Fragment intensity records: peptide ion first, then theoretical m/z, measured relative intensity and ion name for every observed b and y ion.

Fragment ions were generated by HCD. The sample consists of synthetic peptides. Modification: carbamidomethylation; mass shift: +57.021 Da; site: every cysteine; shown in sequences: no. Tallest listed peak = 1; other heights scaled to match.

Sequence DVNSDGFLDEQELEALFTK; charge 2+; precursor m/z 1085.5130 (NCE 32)
peak 147.113 I=0.19 <y1>, peak 215.103 I=0.48 <b2>, peak 248.160 I=0.47 <y2>, peak 329.146 I=0.36 <b3>, peak 395.229 I=0.90 <y3>, peak 416.178 I=0.14 <b4>, peak 508.313 I=0.50 <y4>, peak 579.350 I=0.53 <y5>, peak 708.393 I=0.35 <y6>, peak 821.477 I=0.37 <y7>
peak 950.519 I=0.38 <y8>, peak 1078.578 I=0.27 <y9>, peak 1207.620 I=0.31 <y10>, peak 1322.647 I=1.00 <y11>, peak 1435.731 I=0.71 <y12>, peak 1582.800 I=0.19 <y13>, peak 1639.821 I=0.29 <y14>, peak 1754.848 I=0.18 <y15>

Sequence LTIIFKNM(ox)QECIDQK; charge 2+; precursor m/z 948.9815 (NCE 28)
peak 215.139 I=0.42 <b2>, peak 275.171 I=1.00 <y2>, peak 328.223 I=0.60 <b3>, peak 390.198 I=0.74 <y3>, peak 441.307 I=0.56 <b4>, peak 728.832 I=0.39 <y11++>, peak 830.513 I=0.33 <b7>, peak 841.916 I=0.47 <y13++>, peak 1181.493 I=0.47 <y9>, peak 1309.588 I=0.34 <y10>
peak 1456.656 I=0.63 <y11>

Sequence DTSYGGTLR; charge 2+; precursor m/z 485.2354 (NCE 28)
peak 175.119 I=0.05 <y1>, peak 217.082 I=0.17 <b2>, peak 288.203 I=0.01 <y2>, peak 304.114 I=0.03 <b3>, peak 333.682 I=0.04 <y6++>, peak 377.198 I=0.01 <y7++>, peak 389.251 I=0.02 <y3>, peak 427.722 I=0.01 <y8++>, peak 446.272 I=0.15 <y4>, peak 503.294 I=1.00 <y5>
peak 524.199 I=0.01 <b5>, peak 666.357 I=0.51 <y6>, peak 753.389 I=0.77 <y7>, peak 854.437 I=0.01 <y8>

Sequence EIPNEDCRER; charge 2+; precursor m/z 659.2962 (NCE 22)
peak 175.119 I=0.19 <y1>, peak 538.233 I=1.00 <y8++>, peak 594.775 I=0.73 <y9++>, peak 620.293 I=0.40 <y4>, peak 698.299 I=0.14 <b6>, peak 1075.458 I=0.09 <y8>, peak 1143.474 I=0.11 <b9>

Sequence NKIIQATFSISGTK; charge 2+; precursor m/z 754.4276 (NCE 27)
peak 147.113 I=0.04 <y1>, peak 243.145 I=0.55 <b2>, peak 248.160 I=0.02 <y2>, peak 305.182 I=0.06 <y3>, peak 356.229 I=0.76 <b3>, peak 392.214 I=0.14 <y4>, peak 469.313 I=0.29 <b4>, peak 505.298 I=0.05 <y5>, peak 592.330 I=0.09 <y6>, peak 597.372 I=0.08 <b5>
peak 633.359 I=0.01 <y12++>, peak 668.409 I=0.08 <b6>, peak 697.406 I=0.11 <y13++>, peak 739.398 I=0.09 <y7>, peak 769.457 I=0.03 <b7>, peak 840.446 I=0.24 <y8>, peak 911.483 I=0.36 <y9>, peak 916.525 I=0.03 <b8>, peak 1039.542 I=0.50 <y10>, peak 1116.641 I=0.02 <b10>
peak 1152.626 I=1.00 <y11>, peak 1203.673 I=0.02 <b11>, peak 1265.710 I=0.54 <y12>

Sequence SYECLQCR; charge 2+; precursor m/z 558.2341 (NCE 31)
peak 175.119 I=0.08 <y1>, peak 251.103 I=0.32 <b2>, peak 288.650 I=0.01 <y4++>, peak 335.150 I=0.21 <y2>, peak 368.665 I=0.03 <y5++>, peak 380.145 I=0.07 <b3>, peak 433.186 I=0.01 <y6++>, peak 463.208 I=0.35 <y3>, peak 514.718 I=0.01 <y7++>, peak 540.176 I=0.02 <b4>
peak 576.292 I=0.35 <y4>, peak 653.260 I=0.01 <b5>, peak 736.323 I=0.72 <y5>, peak 865.365 I=1.00 <y6>, peak 1028.429 I=0.01 <y7>

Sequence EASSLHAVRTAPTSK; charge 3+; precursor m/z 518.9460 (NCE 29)
peak 147.113 I=0.11 <y1>, peak 201.087 I=0.10 <b2>, peak 234.145 I=0.09 <y2>, peak 288.119 I=0.01 <b3>, peak 335.193 I=0.01 <y3>, peak 375.151 I=0.01 <b4>, peak 380.719 I=0.03 <y7++>, peak 430.253 I=0.06 <y8++>, peak 432.245 I=0.09 <y4>, peak 465.772 I=0.33 <y9++>
peak 503.282 I=0.03 <y5>, peak 526.778 I=0.01 <b10++>, peak 534.301 I=0.75 <y10++>, peak 562.296 I=0.01 <b11++>, peak 590.844 I=0.25 <y11++>, peak 604.330 I=0.02 <y6>, peak 610.823 I=0.01 <b12++>, peak 634.359 I=0.30 <y12++>, peak 661.347 I=0.02 <b13++>, peak 677.875 I=1.00 <y13++>
peak 704.863 I=0.09 <b14++>, peak 713.394 I=0.16 <y14++>, peak 760.431 I=0.01 <y7>, peak 859.500 I=0.02 <y8>, peak 930.537 I=0.05 <y9>, peak 1067.596 I=0.01 <y10>, peak 1123.585 I=0.01 <b11>

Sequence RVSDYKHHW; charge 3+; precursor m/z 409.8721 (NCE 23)
peak 205.097 I=0.12 <y1>, peak 342.156 I=0.10 <y2>, peak 385.690 I=1.00 <y5++>, peak 443.730 I=0.06 <b7++>, peak 458.236 I=0.88 <b4>, peak 479.215 I=0.10 <y3>, peak 512.260 I=0.27 <b8++>, peak 607.310 I=0.03 <y4>, peak 621.299 I=0.08 <b5>, peak 886.453 I=0.03 <b7>

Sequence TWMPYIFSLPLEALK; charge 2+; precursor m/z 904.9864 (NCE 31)
peak 147.113 I=0.02 <y1>, peak 260.197 I=0.02 <y2>, peak 288.134 I=1.00 <b2>, peak 419.175 I=0.02 <b3>, peak 460.277 I=0.03 <y4>, peak 670.413 I=0.58 <y6>, peak 695.903 I=0.06 <y12++>, peak 761.423 I=0.04 <y13++>, peak 783.497 I=0.07 <y7>, peak 870.529 I=0.20 <y8>
peak 1017.598 I=0.41 <y9>, peak 1130.682 I=0.18 <y10>, peak 1293.745 I=0.06 <y11>, peak 1390.798 I=0.35 <y12>

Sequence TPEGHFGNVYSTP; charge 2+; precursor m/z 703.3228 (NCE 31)
peak 116.071 I=1.00 <y1>, peak 199.108 I=0.14 <b2>, peak 217.118 I=0.37 <y2>, peak 304.150 I=0.02 <y3>, peak 328.150 I=0.02 <b3>, peak 363.664 I=0.01 <b7++>, peak 385.172 I=0.01 <b4>, peak 420.685 I=0.27 <b8++>, peak 467.214 I=0.01 <y4>, peak 470.220 I=0.42 <b9++>
peak 522.231 I=0.09 <b5>, peak 551.751 I=0.07 <b10++>, peak 595.267 I=0.06 <b11++>, peak 645.791 I=0.01 <b12++>, peak 669.299 I=0.10 <b6>, peak 726.321 I=0.04 <b7>, peak 840.363 I=0.28 <b8>, peak 939.432 I=0.62 <b9>, peak 1102.495 I=0.26 <b10>, peak 1189.527 I=0.10 <b11>
peak 1290.575 I=0.08 <b12>